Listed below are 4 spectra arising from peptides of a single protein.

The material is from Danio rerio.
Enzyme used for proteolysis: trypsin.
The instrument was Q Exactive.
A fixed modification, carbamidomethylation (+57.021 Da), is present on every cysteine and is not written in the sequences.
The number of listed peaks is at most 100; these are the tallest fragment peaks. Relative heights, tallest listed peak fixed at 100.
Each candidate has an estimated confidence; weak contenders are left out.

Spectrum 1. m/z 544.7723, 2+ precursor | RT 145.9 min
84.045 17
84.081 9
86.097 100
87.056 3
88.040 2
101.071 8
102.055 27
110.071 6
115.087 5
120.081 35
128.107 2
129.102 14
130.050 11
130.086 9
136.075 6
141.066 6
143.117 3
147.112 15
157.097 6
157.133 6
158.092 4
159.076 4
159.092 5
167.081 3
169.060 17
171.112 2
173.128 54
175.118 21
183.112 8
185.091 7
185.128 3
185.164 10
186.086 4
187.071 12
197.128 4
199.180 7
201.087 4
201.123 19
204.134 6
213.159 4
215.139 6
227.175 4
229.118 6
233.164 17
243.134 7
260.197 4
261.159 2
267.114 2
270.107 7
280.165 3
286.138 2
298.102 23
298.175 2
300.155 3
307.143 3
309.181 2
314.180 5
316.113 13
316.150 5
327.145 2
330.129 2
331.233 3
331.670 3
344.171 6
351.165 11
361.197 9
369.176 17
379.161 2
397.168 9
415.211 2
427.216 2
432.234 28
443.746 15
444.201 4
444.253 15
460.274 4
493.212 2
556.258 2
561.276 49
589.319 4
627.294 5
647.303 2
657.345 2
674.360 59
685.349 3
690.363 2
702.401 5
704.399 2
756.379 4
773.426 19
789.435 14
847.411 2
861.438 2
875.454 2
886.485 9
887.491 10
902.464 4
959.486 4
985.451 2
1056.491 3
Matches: {"EGEVLEAWR": 0.99}
Peak labels:
84.045 imm. E-H2O
86.097 imm. L/I
102.055 a1
158.092 y1-NH3
159.076 a2
159.092 imm. W
169.060 b2-H2O
175.118 y1
185.164 internal-VL-CO
187.071 b2
201.087 internal-EA
213.159 internal-VL
215.139 internal-LE-CO
229.118 internal-EV
243.134 internal-LE
286.138 internal-GEV
298.102 b3-H2O
316.113 b3
344.171 y2-NH3
361.197 y2
397.168 b4-H2O
415.211 y3-NH3
432.234 y3
561.276 y4
674.360 y5
773.426 y6
902.464 y7
959.486 y8
Likely co-fragmented peptide: TVPSLEEALK [z=2] - y1 147.112, b2 201.123, y2 260.197, b3 298.175, y3 331.233, y4 460.274, y5 589.319, y6 702.401, b7 756.379, y7 789.435, y8 886.485

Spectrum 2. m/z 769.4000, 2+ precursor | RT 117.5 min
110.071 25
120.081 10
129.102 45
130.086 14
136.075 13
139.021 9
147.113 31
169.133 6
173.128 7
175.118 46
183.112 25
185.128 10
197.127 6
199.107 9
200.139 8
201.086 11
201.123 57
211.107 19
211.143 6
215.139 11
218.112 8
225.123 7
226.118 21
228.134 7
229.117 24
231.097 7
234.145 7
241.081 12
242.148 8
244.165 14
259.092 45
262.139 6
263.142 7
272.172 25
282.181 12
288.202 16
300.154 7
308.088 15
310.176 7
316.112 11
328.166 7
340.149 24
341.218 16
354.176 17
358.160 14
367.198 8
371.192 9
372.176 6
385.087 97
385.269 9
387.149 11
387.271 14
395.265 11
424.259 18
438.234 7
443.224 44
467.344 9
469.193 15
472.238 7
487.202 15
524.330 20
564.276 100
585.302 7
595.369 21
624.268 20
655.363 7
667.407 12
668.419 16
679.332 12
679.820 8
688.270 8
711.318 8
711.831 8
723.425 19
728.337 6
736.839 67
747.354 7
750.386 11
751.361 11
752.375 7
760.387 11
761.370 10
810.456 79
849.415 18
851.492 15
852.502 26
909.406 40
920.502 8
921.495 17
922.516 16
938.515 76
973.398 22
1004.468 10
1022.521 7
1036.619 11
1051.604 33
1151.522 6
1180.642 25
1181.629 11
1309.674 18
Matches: {"EVEELQSQAHVLR": 0.99}
Peak labels:
110.071 imm. H
175.118 y1
201.123 a2
211.107 b2-H2O
229.117 b2
288.202 y2
340.149 b3-H2O
358.160 b3
371.192 internal-ELQ
372.176 internal-EEL
387.271 y3
469.193 b4-H2O
487.202 b4
524.330 y4
595.369 y5
711.318 b6-NH3
723.425 y6
810.456 y7
920.502 y8-H2O
921.495 y8-NH3
938.515 y8
1051.604 y9
1151.522 b10
1180.642 y10
1309.674 y11
Likely co-fragmented peptide: AEDALLAPSPPTKPK [z=2] - y1 147.113, b2 201.086, y2 244.165, b3 316.112, b4 387.149, y6 667.407, y8 851.492

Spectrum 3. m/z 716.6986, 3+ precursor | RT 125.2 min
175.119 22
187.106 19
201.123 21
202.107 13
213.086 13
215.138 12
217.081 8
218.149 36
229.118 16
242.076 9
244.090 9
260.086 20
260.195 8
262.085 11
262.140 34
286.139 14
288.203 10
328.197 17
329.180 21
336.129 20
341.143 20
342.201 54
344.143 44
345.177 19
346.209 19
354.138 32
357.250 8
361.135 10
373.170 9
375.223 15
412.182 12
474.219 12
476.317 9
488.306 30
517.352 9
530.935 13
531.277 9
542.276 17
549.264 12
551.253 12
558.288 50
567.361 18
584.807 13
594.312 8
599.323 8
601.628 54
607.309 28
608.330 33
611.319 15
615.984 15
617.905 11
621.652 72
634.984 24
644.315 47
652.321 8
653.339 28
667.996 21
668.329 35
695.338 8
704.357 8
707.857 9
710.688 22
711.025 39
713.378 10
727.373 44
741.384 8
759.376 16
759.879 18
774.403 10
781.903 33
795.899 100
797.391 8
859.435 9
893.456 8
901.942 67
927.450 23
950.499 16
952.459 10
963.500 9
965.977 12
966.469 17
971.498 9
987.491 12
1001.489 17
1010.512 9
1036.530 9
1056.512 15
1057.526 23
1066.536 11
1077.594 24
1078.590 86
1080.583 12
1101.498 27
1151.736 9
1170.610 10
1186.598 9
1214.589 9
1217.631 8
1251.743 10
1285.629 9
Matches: {"LGDLRGEADRLAGEHPDQAK": 0.99}
Peak labels:
201.123 y2-NH3
218.149 y2
286.139 b3
328.197 y3-H2O
329.180 y3-NH3
341.143 internal-PDQ
346.209 y3
412.182 internal-PDQA
542.276 b10^2
558.288 y5
611.319 y11^2
621.652 y17^3
695.338 y6
704.357 y13^2
710.688 prec-H2O^3
711.025 prec-NH3^3
727.373 b14^2
741.384 b7
759.879 y14-H2O^2
795.899 b15^2
797.391 y15^2
901.942 b17^2
927.450 b9
952.459 y9
965.977 b18^2
1001.489 b19^2
1066.536 b10-NH3

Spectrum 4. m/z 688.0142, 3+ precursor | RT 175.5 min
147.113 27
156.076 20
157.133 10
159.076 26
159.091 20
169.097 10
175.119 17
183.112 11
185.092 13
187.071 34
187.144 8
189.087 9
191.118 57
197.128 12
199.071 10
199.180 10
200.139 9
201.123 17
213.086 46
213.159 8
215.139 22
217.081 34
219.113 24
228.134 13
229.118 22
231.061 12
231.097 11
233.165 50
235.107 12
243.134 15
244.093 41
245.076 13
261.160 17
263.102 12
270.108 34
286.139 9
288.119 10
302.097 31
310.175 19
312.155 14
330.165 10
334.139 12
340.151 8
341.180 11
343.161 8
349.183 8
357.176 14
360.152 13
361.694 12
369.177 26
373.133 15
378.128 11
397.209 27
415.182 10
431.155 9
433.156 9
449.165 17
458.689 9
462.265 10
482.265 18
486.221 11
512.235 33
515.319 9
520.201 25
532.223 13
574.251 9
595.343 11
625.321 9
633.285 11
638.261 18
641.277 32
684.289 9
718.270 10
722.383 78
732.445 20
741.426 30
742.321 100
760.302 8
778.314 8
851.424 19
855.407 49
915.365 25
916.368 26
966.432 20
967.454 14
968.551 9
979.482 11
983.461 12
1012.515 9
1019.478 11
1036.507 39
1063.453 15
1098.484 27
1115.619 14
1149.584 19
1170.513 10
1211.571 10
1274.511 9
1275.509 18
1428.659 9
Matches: {"DAGVAEAWLLGQEPYLSSR": 0.99}
Peak labels:
159.076 a2
159.091 imm. W
175.119 y1
187.071 b2
244.093 b3
343.161 b4
349.183 y3
361.694 y6^2
462.265 y4
722.383 y6
851.424 y7
979.482 y8
1019.478 y9-NH3
1036.507 y9
1149.584 y10

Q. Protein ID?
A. Spectrin beta chain (sptbn1, A0AB13A3L2).